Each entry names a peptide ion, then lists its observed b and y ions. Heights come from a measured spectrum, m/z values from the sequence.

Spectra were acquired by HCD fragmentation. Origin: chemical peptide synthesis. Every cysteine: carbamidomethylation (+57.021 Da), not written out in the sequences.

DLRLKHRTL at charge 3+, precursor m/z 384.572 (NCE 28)
- 132.102/2.13 <y(1)>
- 193.113/2.13 <b(3)(2+)>
- 229.118/4.26 <b(2)>
- 233.150/4.26 <y(2)>
- 263.658/77.66 <y(4)(2+)>
- 313.703/4.26 <b(5)(2+)>
- 327.706/4.26 <y(5)(2+)>
- 382.232/2.13 <b(6)(2+)>
- 384.248/4.26 <y(6)(2+)>
- 389.251/38.31 <y(3)>
- 460.283/5.32 <b(7)(2+)>
- 462.299/55.32 <y(7)(2+)>
- 498.303/15.96 <b(4)>
- 518.841/14.90 <y(8)(2+)>
- 526.310/100.00 <y(4)>
- 626.398/26.60 <b(5)>
- 654.405/5.32 <y(5)>

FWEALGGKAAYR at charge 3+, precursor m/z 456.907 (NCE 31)
- 175.119/21.00 <y(1)>
- 304.679/2.00 <y(5)(2+)>
- 333.190/4.00 <y(6)(2+)>
- 334.155/20.00 <b(2)>
- 338.182/5.00 <y(2)>
- 361.701/29.00 <y(7)(2+)>
- 409.219/11.00 <y(3)>
- 418.243/41.99 <y(8)(2+)>
- 453.761/50.98 <y(9)(2+)>
- 463.198/2.00 <b(3)>
- 480.257/34.01 <y(4)>
- 518.283/100.00 <y(10)(2+)>
- 534.235/2.00 <b(4)>
- 608.352/6.00 <y(5)>
- 611.322/45.00 <y(11)(2+)>
- 665.373/15.00 <y(6)>
- 722.394/60.01 <y(7)>
- 835.478/17.00 <y(8)>
- 906.516/16.00 <y(9)>
- 1035.558/3.00 <y(10)>

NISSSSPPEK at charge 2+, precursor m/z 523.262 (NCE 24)
- 228.134/34.01 <b(2)>
- 315.166/4.00 <b(3)>
- 466.240/2.00 <y(9)(2+)>
- 470.261/7.00 <y(4)>
- 557.293/3.00 <y(5)>
- 644.325/5.00 <y(6)>
- 731.357/13.00 <y(7)>
- 818.389/100.00 <y(8)>

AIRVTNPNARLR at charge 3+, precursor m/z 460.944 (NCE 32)
- 175.119/88.87 <y(1)>
- 185.128/11.11 <b(2)>
- 258.174/7.41 <y(4)(2+)>
- 271.176/3.70 <b(5)(2+)>
- 288.203/14.82 <y(2)>
- 328.198/3.70 <b(6)(2+)>
- 341.230/14.82 <b(3)>
- 363.722/33.33 <y(6)(2+)>
- 376.724/3.70 <b(7)(2+)>
- 420.744/11.11 <y(7)(2+)>
- 440.298/3.70 <b(4)>
- 471.267/44.43 <y(8)(2+)>
- 515.341/7.41 <y(4)>
- 520.802/77.78 <y(9)(2+)>
- 541.346/22.22 <b(5)>
- 547.315/37.04 <b(10)(2+)>
- 603.857/11.11 <b(11)(2+)>
- 629.384/3.70 <y(5)>
- 655.389/100.00 <b(6)>
- 726.437/7.41 <y(6)>
- 866.484/3.70 <b(8)>

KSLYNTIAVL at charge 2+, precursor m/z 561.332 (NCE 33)
- 132.102/46.00 <y(1)>
- 216.134/1.00 <b(2)>
- 231.170/32.01 <y(2)>
- 302.207/2.00 <y(3)>
- 329.218/3.00 <b(3)>
- 354.190/16.00 <b(6)(2+)>
- 410.732/5.00 <b(7)(2+)>
- 446.250/2.00 <b(8)(2+)>
- 492.282/5.00 <b(4)>
- 606.325/11.00 <b(5)>
- 707.372/72.02 <b(6)>
- 820.456/37.01 <b(7)>
- 891.493/100.00 <b(8)>
- 990.562/22.00 <b(9)>

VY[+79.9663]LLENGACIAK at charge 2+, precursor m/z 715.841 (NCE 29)
- 147.113/9.00 <y(1)>
- 218.150/13.00 <y(2)>
- 331.234/5.00 <y(3)>
- 343.105/100.00 <b(2)>
- 456.189/85.99 <b(3)>
- 491.265/12.00 <y(4)>
- 562.302/4.00 <y(5)>
- 569.273/18.99 <b(4)>
- 619.323/21.00 <y(6)>
- 698.316/8.00 <b(5)>
- 733.366/45.00 <y(7)>
- 812.359/1.00 <b(6)>
- 862.409/66.99 <y(8)>
- 869.380/1.00 <b(7)>
- 940.418/4.00 <b(8)>
- 975.493/62.01 <y(9)>
- 1088.577/64.01 <y(10)>
- 1100.448/2.00 <b(9)>
- 1331.607/13.00 <y(11)>

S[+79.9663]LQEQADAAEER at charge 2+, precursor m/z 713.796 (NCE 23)
- 175.119/6.00 <y(1)>
- 281.090/5.00 <b(2)>
- 304.162/14.00 <y(2)>
- 409.148/21.00 <b(3)>
- 433.204/18.99 <y(3)>
- 504.241/20.00 <y(4)>
- 538.191/15.00 <b(4)>
- 573.755/41.99 <y(10)(2+)>
- 575.278/22.00 <y(5)>
- 630.297/5.00 <y(11)(2+)>
- 666.249/7.00 <b(5)>
- 690.305/47.00 <y(6)>
- 737.287/9.00 <b(6)>
- 761.342/71.00 <y(7)>
- 852.313/2.00 <b(7)>
- 889.401/58.98 <y(8)>
- 1018.444/100.00 <y(9)>
- 1146.502/7.00 <y(10)>

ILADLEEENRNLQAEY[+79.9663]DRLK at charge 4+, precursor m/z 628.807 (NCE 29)
- 147.113/13.00 <y(1)>
- 227.175/73.00 <b(2)>
- 298.213/6.00 <b(3)>
- 413.239/6.00 <b(4)>
- 416.298/12.00 <y(3)>
- 452.202/4.00 <y(6)(2+)>
- 487.721/21.00 <y(7)(2+)>
- 551.750/12.00 <y(8)(2+)>
- 649.323/4.00 <b(11)(2+)>
- 662.969/7.00 <y(15)(3+)>
- 700.663/32.01 <y(16)(3+)>
- 739.006/23.00 <y(17)(3+)>
- 743.364/5.00 <y(11)(2+)>
- 762.685/100.00 <y(18)(3+)>
- 774.355/23.00 <y(5)>
- 800.386/52.00 <y(12)(2+)>
- 864.907/23.00 <y(13)(2+)>
- 903.397/31.01 <y(6)>
- 929.428/60.99 <y(14)(2+)>
- 974.434/58.01 <y(7)>
- 993.949/47.00 <y(15)(2+)>
- 1050.491/15.00 <y(16)(2+)>
- 1102.493/5.00 <y(8)>
- 1108.005/14.00 <y(17)(2+)>

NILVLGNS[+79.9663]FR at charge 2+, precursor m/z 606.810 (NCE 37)
- 175.119/36.01 <y(1)>
- 228.134/100.00 <b(2)>
- 322.187/24.00 <y(2)>
- 341.218/68.02 <b(3)>
- 660.250/10.00 <y(5)>
- 773.334/21.00 <y(6)>
- 872.403/10.00 <y(7)>
- 985.487/14.00 <y(8)>

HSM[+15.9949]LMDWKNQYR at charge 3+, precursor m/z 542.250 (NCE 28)
- 175.119/6.38 <y(1)>
- 225.098/10.64 <b(2)>
- 338.182/4.25 <y(2)>
- 354.693/10.64 <y(5)(2+)>
- 372.134/4.25 <b(3)>
- 447.733/100.00 <y(6)(2+)>
- 466.241/8.51 <y(3)>
- 485.218/10.64 <b(4)>
- 505.246/4.25 <y(7)(2+)>
- 570.766/4.25 <y(8)(2+)>
- 580.284/76.61 <y(4)>
- 616.258/4.25 <b(5)>
- 627.308/2.13 <y(9)(2+)>
- 700.826/4.25 <y(10)(2+)>
- 708.379/21.28 <y(5)>
- 731.285/55.32 <b(6)>
- 744.342/23.40 <y(11)(2+)>
- 894.458/4.25 <y(6)>
- 917.364/8.51 <b(7)>
- 1009.485/6.38 <y(7)>